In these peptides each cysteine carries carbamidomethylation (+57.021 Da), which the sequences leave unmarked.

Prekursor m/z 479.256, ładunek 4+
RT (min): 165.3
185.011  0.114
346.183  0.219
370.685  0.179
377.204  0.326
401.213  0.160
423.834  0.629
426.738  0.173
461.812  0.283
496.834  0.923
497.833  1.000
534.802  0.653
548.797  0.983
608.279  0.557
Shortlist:
#1 RLDRPDVPFPLFDNGR, 90%
Chemical formula: C86H132N26O24
Calculated monoisotopic mass: 1912.9908 Da
Backbone bonds with an ion: 5 of 15
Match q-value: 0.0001
From protein: Membrane protein insertase YidC (yidC, Q9HT06)
Species: Pseudomonas aeruginosa
Residues the ladder does not order: R1-D6, P8-F9, P10-L11, F12-D13, N14-R16
Peak identities:
m/z 346.183: y3
m/z 377.204: b6^2
m/z 426.738: b7^2
m/z 548.797: b9^2
m/z 608.279: y5

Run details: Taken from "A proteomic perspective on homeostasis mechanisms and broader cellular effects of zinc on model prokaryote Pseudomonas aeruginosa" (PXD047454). Species sampled: Pseudomonas aeruginosa PAO1. Proteomic study of how zinc availability affects Pseudomonas aeruginosa, comparing cultures grown in M9 minimal medium with or without 14.2 µM added Zn2+. Strain MPAO1 and a cntM knockout unable to make the zinc-complexing metabolite pseudopaline were used, with biological triplicates analysed by both DDA and DIA. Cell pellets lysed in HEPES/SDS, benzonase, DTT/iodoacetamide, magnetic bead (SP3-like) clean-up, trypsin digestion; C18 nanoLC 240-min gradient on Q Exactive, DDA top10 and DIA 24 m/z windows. Conditions of this sample: material: cells; medium: M9 minimal medium; time: 16 h (mid-log phase). The peptides come from proteins digested with trypsin. Instrument: Q Exactive.